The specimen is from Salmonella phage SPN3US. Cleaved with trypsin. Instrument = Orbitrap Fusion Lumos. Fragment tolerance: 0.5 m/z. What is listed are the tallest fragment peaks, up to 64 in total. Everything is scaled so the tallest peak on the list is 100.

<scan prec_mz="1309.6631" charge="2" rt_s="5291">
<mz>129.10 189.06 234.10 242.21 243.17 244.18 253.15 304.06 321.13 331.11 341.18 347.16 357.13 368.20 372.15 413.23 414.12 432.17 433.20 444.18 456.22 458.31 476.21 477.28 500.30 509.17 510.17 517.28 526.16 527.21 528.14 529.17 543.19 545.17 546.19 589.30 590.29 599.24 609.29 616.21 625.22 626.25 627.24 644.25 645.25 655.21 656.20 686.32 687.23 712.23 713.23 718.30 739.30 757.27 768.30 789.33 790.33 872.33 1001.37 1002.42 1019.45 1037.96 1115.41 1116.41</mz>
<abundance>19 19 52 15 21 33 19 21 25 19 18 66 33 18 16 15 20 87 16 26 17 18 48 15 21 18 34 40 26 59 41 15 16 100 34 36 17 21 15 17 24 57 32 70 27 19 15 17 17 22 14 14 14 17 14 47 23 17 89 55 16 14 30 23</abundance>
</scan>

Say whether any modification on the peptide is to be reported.
No, none to report.

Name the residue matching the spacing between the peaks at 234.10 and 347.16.
The step is 113.06; leucine or isoleucine (L/I) has residue mass 113.08 and matches it.

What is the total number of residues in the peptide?
It has 23 residues.

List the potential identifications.
TSDQLVLDFINEKNPDAELELSK [0.99]

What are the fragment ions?
y(2) (234.10), y(3) (347.16), y(4) (476.21), y(5) (589.30), y(6) (718.30), y(7) (789.33), y(9) (1001.37), b(2) (189.06), b(3) (304.06), b(4) (432.17), b(5) (545.17), b(6) (644.25), b(7) (757.27), b(8) (872.33), b(9) (1019.45), y(1)-18 (129.10), b(4)-18 (414.12), b(5)-18 (527.21), b(6)-18 (626.25), b(7)-18 (739.30), a(6) (616.21), y(10) or b(10)-17 (1115.41), b(4) M+1 (433.20), y(4) M+1 (477.28), b(5) M+1 (546.19), y(5) M+1 (590.29), b(6) M+1 (645.25), y(7) M+1 (790.33), y(9) M+1 (1002.42)

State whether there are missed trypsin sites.
1: after K13.

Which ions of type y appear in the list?
y2, y3, y4, y5, y6, y7 and y9.

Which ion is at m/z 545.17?
The ion observed at m/z 545.17 is b(5). It represents the first 5 residues (TSDQL), charge 1+.